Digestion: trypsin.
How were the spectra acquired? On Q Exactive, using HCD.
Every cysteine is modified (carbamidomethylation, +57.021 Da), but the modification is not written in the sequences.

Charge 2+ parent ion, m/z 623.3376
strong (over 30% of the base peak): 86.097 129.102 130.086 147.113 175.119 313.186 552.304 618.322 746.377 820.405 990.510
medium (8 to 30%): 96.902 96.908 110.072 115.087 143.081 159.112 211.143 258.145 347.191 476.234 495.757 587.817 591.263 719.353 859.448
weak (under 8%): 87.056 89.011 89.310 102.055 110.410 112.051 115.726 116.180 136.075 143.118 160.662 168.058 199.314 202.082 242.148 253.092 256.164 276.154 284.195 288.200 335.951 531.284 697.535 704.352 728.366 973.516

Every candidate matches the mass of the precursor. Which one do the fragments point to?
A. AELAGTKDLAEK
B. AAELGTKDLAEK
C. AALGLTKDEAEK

C
Tally of matched b and y ions: 4 for A, 6 for B and 14 for C.

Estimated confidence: 99%
Peak assignments: 86.097 (immonium L/I) | 102.055 (immonium E) | 115.087 (a2) | 129.102 (y1-H2O) | 130.086 (y1-NH3) | 143.081 (b2) | 147.113 (y1) | 242.148 (int(ALG)) | 256.164 (b3) | 258.145 (y2-H2O) | 276.154 (y2) | 284.195 (int(LGL)) | 313.186 (b4) | 347.191 (y3) | 476.234 (y4) | 495.757 (y9++) | 552.304 (y10++) | 587.817 (y11++) | 591.263 (y5) | 719.353 (y6) | 820.405 (y7) | 990.510 (y9)